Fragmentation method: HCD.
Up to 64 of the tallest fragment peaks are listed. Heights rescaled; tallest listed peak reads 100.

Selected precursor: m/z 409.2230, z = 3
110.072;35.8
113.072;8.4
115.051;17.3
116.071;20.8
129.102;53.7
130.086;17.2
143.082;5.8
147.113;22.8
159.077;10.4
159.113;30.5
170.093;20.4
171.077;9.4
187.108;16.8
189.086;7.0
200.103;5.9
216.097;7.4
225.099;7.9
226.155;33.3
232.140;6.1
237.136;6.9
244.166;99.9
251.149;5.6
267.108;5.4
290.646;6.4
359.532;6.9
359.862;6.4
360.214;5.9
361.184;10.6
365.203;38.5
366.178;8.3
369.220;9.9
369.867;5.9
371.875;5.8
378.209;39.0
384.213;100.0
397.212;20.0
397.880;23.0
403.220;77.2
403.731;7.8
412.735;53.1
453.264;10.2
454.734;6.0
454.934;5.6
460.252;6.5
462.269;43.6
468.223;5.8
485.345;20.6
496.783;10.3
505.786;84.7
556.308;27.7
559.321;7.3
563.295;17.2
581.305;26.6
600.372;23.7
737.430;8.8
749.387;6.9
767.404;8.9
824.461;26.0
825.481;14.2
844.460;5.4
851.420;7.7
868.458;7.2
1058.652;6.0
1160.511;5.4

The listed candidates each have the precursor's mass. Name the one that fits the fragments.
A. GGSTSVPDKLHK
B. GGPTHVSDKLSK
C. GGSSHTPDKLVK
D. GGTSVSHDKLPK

Candidate D. Matched b and y fragment ions: 6 for A, 3 for B, 3 for C and 13 for D.

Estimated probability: 99%
Fragment ions: y1 147.113, y2 244.166, y4 485.345, y5 600.372, y6 737.430, y6^2+ 369.220, y7 824.461, y7^2+ 412.735, y8^2+ 462.269, y9^2+ 505.786, y10^2+ 556.308, b2 115.051, b3 216.097, y1-H2O 129.102, y1-NH3 130.086, y2-H2O 226.155, y6-H2O^2+ 360.214, y7-H2O^2+ 403.731, y8-H2O^2+ 453.264, y9-H2O^2+ 496.783, p-H2O^3+ 403.220, internal-GT 159.077, internal-SV-CO 159.113, internal-TS-H2O 171.077, internal-SV 187.108, internal-TS 189.086, internal-SH 225.099, internal-SHDK 468.223, imm H 110.072